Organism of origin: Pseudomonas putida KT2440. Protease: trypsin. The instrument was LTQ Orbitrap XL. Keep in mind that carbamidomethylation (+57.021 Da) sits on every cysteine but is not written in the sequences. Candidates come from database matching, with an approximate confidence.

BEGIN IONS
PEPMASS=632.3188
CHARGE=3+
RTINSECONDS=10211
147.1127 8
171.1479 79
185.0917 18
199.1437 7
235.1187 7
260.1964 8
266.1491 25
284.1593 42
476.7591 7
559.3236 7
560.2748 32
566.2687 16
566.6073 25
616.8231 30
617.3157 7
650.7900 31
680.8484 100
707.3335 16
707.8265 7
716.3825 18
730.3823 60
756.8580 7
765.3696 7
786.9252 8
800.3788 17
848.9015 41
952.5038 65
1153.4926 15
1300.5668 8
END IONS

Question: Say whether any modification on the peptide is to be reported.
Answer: None to report.

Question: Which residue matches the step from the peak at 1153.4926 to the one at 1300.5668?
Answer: Peak-to-peak difference 147.0742; matches phenylalanine (F), residue mass 147.0684.

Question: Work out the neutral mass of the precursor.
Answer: 1893.935 Da, found by subtracting 1.00728 from the m/z and multiplying the difference by 3.

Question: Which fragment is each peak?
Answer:
147.1127	y1 +K
559.3236	y5
1153.4926	y10
1300.5668	y11 +F
650.7900	y11²⁺
707.3335	y12²⁺ +L
756.8580	y13²⁺ +V
800.3788	y14²⁺ +S
848.9015	y15²⁺ +P
566.2687	y15³⁺
199.1437	b2 +VV
171.1479	a2
266.1491	internal VPS-H2O
284.1593	internal VPS
566.6073	y15³⁺ 13C

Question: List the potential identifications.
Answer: VVPSVLFCFDGDQAGRK - confident